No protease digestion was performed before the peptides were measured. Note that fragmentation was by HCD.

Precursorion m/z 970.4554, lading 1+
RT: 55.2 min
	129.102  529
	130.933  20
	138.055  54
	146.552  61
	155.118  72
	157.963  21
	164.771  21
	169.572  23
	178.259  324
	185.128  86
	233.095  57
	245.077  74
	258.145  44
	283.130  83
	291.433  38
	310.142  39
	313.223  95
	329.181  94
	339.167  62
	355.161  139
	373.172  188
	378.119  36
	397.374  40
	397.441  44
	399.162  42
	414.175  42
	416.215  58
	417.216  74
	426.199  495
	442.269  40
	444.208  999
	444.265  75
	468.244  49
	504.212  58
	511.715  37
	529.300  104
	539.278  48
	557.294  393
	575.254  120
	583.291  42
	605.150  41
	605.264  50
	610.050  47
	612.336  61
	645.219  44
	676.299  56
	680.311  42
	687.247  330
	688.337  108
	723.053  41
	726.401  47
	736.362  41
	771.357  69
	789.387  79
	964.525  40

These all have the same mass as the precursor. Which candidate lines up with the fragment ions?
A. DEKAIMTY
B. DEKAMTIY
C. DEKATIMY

It's A: DEKAIMTY. Matched b and y ion counts: 8 for A, 6 for B and 5 for C.

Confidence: 0.99
Assignments: 185.128 is int(AI); 233.095 is int(MT); 245.077 is b_2; 258.145 is int(EK); 283.130 is y_2; 313.223 is int(KAI); 329.181 is int(EKA); 373.172 is b_3; 414.175 is y_3; 416.215 is a_4; 417.216 is int(AIMT); 426.199 is b_4-H2O; 442.269 is int(EKAI); 444.208 is b_4; 444.265 is int(KAIM); 529.300 is a_5; 539.278 is b_5-H2O; 557.294 is b_5; 688.337 is b_6; 789.387 is b_7